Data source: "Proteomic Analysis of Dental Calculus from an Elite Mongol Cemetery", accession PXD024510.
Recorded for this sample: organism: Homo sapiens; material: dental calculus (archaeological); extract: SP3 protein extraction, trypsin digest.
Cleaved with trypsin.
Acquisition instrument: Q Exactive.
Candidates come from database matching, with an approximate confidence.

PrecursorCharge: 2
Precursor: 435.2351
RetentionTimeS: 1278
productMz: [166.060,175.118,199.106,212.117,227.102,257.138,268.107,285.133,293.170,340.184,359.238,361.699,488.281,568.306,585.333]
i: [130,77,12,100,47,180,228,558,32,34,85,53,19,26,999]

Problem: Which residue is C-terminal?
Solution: The residue is arginine (R).

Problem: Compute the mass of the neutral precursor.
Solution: Taking the proton mass 1.00728 off the m/z and then multiplying by 2 gives 868.456 Da.

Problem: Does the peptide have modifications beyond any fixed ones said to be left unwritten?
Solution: No, nothing to report.

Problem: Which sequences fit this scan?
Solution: FHPEIAR
ID confidence: very strong

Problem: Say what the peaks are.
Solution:
y1+: 175.12
int(PE-CO): 199.11
int(PE): 227.10
a2+: 257.14
b2+: 285.13
y5++: 293.17
int(PEI): 340.18
y3+: 359.24
y6++: 361.70
y4+: 488.28
y5-NH3+: 568.31
y5+: 585.33

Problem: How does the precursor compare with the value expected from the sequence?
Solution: The m/z calculates to 435.2350, so the error is +0.1 ppm.

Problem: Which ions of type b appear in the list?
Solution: b2.

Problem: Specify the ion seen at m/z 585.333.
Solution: The peak at m/z 585.333 comes from y5+, that is, the last 5 residues (PEIAR), charge 1+.

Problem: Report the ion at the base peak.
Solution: The m/z 585.333 peak is y5+, meaning the last 5 residues (PEIAR), charge 1+.